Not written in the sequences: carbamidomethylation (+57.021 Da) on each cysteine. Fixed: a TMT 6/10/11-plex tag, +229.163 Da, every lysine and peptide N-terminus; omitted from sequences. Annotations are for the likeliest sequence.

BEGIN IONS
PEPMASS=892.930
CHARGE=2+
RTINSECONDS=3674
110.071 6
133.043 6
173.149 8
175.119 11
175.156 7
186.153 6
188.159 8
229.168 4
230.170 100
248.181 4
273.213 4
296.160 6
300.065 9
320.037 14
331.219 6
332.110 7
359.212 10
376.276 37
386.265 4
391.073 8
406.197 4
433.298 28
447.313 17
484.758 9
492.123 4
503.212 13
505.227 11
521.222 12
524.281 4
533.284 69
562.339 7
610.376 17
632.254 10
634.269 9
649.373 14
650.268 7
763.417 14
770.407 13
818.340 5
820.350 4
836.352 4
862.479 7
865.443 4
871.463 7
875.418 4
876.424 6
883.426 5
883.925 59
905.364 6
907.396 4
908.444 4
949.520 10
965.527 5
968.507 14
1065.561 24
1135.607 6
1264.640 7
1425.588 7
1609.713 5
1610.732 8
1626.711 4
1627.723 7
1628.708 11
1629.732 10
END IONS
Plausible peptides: unassigned

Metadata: Derived from Canis lupus. Serum proteins reduced, alkylated, acetone precipitated, trypsin digested, TMT six-plex labeled, combined with internal standard pool; nanoLC C18 120 min gradient, Q Exactive Plus DDA Top8. Recorded for this sample: material: serum. The proteins underwent trypsin digestion.